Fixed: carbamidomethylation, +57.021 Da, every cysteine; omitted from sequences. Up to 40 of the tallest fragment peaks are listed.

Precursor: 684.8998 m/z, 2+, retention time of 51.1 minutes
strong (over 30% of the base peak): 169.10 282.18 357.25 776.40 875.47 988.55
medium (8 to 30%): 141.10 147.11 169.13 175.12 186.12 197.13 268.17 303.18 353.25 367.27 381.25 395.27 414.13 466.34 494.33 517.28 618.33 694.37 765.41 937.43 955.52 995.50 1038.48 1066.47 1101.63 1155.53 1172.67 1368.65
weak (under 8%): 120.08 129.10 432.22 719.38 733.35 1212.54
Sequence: VPALIVGTTCPIK (0.99)
Modified residues: only the fixed ones
Monoisotopic mass: 1367.7847 Da
Explained intensity: 71%
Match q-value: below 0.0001
Stretches of unproven order: V1-P2, P11-I12
Peak assignments: {"y8": 875.47, "y7": 776.40, "y9": 988.55, "int. PAL": 282.18, "int. PA": 169.10, "y3": 357.25, "b3": 268.17, "y10": 1101.63, "int. PALI": 395.27, "b2": 197.13, "y11": 1172.67, "a4": 353.25, "b4": 381.25, "y4": 517.28, "int. PA-CO": 141.10, "b5": 494.33, "a2": 169.13, "a5": 466.34, "y1": 147.11, "y5": 618.33, "y1-H2O": 129.10, "y6": 719.38}
Likely interfering peptide: NVCTEAGMFAIR, charge 2, m/z 684.82; its peaks: y1 175.12, y6 694.37, y7 765.41, y9 995.50, y10 1155.53

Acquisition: The biological material was derived from Schistosoma mansoni. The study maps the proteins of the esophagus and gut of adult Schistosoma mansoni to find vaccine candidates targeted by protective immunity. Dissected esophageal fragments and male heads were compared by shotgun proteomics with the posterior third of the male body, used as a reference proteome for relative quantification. Conditions of this sample: material: esophageal fragment; time: adult, 45 days after mouse infection. Digestion enzyme: trypsin.